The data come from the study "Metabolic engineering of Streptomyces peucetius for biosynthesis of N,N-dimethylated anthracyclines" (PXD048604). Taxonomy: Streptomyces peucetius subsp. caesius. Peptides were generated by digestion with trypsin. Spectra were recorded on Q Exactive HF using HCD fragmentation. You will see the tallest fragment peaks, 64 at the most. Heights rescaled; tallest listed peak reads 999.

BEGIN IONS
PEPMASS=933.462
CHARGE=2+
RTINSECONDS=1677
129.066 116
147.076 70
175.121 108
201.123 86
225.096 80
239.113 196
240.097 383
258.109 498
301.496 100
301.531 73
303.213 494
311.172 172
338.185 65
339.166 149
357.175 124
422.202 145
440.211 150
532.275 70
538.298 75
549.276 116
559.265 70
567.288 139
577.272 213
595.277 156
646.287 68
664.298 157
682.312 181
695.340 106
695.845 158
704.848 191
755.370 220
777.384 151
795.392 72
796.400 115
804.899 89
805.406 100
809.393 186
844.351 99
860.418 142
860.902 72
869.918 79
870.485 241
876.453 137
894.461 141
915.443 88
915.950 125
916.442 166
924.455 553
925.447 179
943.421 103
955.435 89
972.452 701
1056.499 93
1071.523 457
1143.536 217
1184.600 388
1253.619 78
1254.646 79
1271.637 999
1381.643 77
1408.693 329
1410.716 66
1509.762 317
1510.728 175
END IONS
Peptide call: EQVTHSLVYNYNDRK
How sure: confident, 99%
Modified residues: none
Chemical formula: C81H124N24O27
Calculated monoisotopic mass: 1864.9068 Da
Explained intensity: 74%
Backbone bonds with an ion: 12 of 14
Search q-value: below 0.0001
Observed mass: 1864.909 Da
Order taken from the database: E1-Q2, N12-D13
Fragment matches: {"y2+": 303.21, "y4+": 532.28, "y5+": 695.34, "y6+": 809.39, "y7+": 972.45, "y8+": 1071.52, "y9+": 1184.60, "y10+": 1271.64, "y11+": 1408.69, "y11++": 704.85, "y12+": 1509.76, "y12++": 755.37, "y13++": 804.90, "b2+": 258.11, "b3+": 357.18, "b5+": 595.28, "b6+": 682.31, "b7+": 795.39, "b8+": 894.46, "b14++": 860.42, "y7-NH3+": 955.44, "y10-H2O+": 1253.62, "y11-H2O++": 695.85, "y13-NH3++": 796.40, "b2-H2O+": 240.10, "b3-H2O+": 339.17, "b4-H2O+": 440.21, "b5-H2O+": 577.27, "b6-H2O+": 664.30, "b7-H2O+": 777.38, "b8-H2O+": 876.45, "a5+": 567.29, "parent-H2O++": 924.46, "int VT": 201.12, "int HS": 225.10, "int TH": 239.11, "y13++ M+1": 805.41}